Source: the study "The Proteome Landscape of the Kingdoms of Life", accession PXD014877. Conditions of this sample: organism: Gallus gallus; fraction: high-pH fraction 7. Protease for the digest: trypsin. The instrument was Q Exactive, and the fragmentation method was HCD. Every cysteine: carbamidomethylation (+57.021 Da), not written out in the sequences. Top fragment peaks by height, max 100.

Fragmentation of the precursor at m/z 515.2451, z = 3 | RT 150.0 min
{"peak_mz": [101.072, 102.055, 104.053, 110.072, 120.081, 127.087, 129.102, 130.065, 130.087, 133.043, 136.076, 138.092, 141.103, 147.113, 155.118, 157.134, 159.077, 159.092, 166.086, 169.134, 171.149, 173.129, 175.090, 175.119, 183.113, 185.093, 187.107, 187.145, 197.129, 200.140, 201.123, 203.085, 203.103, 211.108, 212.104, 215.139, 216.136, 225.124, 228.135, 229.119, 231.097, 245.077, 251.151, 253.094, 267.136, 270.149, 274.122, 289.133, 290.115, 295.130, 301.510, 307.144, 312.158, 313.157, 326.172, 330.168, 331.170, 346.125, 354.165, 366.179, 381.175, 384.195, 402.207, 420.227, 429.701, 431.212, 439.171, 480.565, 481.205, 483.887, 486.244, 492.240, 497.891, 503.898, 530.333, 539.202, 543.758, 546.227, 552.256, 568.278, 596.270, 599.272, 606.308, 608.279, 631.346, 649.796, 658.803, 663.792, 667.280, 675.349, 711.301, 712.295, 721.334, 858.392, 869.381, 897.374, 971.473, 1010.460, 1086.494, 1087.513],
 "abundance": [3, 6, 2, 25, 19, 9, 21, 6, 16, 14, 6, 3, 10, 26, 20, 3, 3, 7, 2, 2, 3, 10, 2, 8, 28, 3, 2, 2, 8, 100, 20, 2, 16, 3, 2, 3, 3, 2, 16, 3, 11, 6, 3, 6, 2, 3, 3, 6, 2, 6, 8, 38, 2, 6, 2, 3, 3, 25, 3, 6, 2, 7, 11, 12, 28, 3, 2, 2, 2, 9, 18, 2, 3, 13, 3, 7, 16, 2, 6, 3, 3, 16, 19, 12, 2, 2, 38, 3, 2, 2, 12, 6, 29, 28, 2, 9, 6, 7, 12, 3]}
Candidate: NLTEDIHDWLCK
Confidence: 0.99
Mass error: -0.1 ppm; Intensity explained: 68%; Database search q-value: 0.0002; Species: Gallus gallus; Neutral mass: 1542.713 Da
Fragment matches:
147.113,y1
307.144,y2
420.227,y3
606.308,y4
721.334,y5
858.392,y6
429.701,y6^2+
971.473,y7
486.244,y7^2+
1086.494,y8
543.758,y8^2+
608.279,y9^2+
658.803,y10^2+
228.135,b2
129.102,y1-18
130.087,y1-17
289.133,y2-18
290.115,y2-17
599.272,y9-18^2+
649.796,y10-18^2+
211.108,b2-17
312.158,b3-17
200.140,a2
187.145,internal-LT-28
197.129,internal-LT-18
201.123,internal-DI-28
203.103,internal-TE-28
215.139,internal-LT
229.119,internal-DI
231.097,internal-TE
245.077,internal-ED
251.151,internal-IH
253.094,internal-HD
274.122,internal-LC
346.125,internal-TED
366.179,internal-DIH
439.171,internal-HDW
481.205,internal-DIHD
552.256,internal-IHDW
102.055,immonium E
110.072,immonium H
133.043,immonium C(cam)
159.092,immonium W